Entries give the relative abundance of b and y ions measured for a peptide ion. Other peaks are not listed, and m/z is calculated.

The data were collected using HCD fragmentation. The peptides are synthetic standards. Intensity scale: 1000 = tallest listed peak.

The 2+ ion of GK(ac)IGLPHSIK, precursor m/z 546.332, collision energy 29
228.134, 1000 (b_2) / 751.446, 860 (y_7)
864.530, 760 (y_8) / 581.341, 550 (y_5)
341.218, 140 (b_3) / 398.240, 110 (b_4)
347.229, 90 (y_3) / 147.113, 60 (y_1)
694.425, 60 (y_6) / 432.769, 50 (y_8++)
511.324, 50 (b_5) / 484.288, 40 (y_4)
517.821, 40 (y_9++) / 745.436, 30 (b_7)
945.552, 30 (b_9) / 260.197, 20 (y_2)
832.468, 20 (b_8)

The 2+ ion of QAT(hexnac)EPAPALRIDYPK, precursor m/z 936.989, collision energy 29
1240.705, 1000 (y_11) / 407.229, 740 (y_3)
244.166, 730 (y_2) / 620.856, 430 (y_11++)
1072.615, 380 (y_9) / 200.103, 240 (b_2)
1369.747, 140 (y_12) / 1466.749, 70 (b_12)
1143.652, 60 (y_10) / 1629.812, 60 (b_13)
536.811, 50 (y_9++) / 685.377, 50 (y_12++)
791.441, 40 (y_6) / 147.113, 30 (y_1)

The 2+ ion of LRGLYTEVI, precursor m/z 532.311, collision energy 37
833.452, 1000 (b_7) / 132.102, 210 (y_1)
704.409, 140 (b_6) / 603.361, 110 (b_5)
231.170, 100 (y_2) / 932.520, 70 (b_8)
440.298, 40 (b_4) / 270.192, 30 (b_2)
352.708, 20 (b_6++)

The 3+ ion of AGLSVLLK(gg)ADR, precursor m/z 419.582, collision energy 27
603.321, 1000 (y_4) / 716.405, 1000 (y_5)
829.489, 910 (y_6) / 361.183, 750 (y_3)
415.248, 530 (y_6++) / 358.706, 460 (y_5++)
175.119, 240 (y_1) / 302.164, 220 (y_4++)
1015.589, 220 (y_8) / 129.066, 190 (b_2)
464.782, 190 (y_7++) / 508.298, 190 (y_8++)
290.146, 180 (y_2) / 928.557, 150 (y_7)
242.150, 110 (b_3) / 428.250, 110 (b_5)
564.840, 80 (y_9++) / 593.351, 80 (y_10++)
541.334, 70 (b_6) / 329.182, 60 (b_4)
654.419, 40 (b_7)

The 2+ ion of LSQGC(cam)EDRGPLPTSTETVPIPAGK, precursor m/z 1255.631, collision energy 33
372.224, 1000 (y_4) / 582.361, 300 (y_6)
1213.563, 200 (b_11) / 204.134, 140 (y_2)
1928.902, 80 (b_18) / 275.171, 70 (y_3)
946.405, 50 (b_8) / 681.429, 30 (y_7)
485.308, 20 (y_5) / 706.335, 20 (b_13++)
915.420, 20 (b_17++) / 1003.426, 20 (b_9)
1100.479, 20 (b_10) / 1297.700, 20 (y_13)
1728.786, 20 (b_16) / 1829.833, 20 (b_17)
860.983, 10 (y_17++) / 864.896, 10 (b_16++)
964.955, 10 (b_18++)

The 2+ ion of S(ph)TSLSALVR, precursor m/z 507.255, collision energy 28
545.341, 1000 (y_5) / 658.425, 350 (y_6)
745.457, 220 (y_7) / 458.309, 170 (y_4)
269.053, 110 (b_2) / 175.119, 100 (y_1)
387.271, 100 (y_3) / 274.187, 80 (y_2)
356.085, 50 (b_3)

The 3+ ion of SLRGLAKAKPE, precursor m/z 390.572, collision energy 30
245.113, 1000 (y_2) / 598.367, 480 (b_6)
527.330, 390 (b_5) / 444.245, 340 (y_4)
572.340, 180 (y_5) / 463.301, 160 (b_9++)
373.208, 100 (y_3) / 286.674, 90 (y_5++)
322.192, 90 (y_6++) / 414.246, 90 (b_4)
726.462, 80 (b_7) / 148.060, 70 (y_1)
485.296, 70 (y_9++) / 797.499, 70 (b_8)
357.224, 50 (b_3) / 399.253, 50 (b_8++)
643.377, 50 (y_6) / 201.123, 40 (b_2)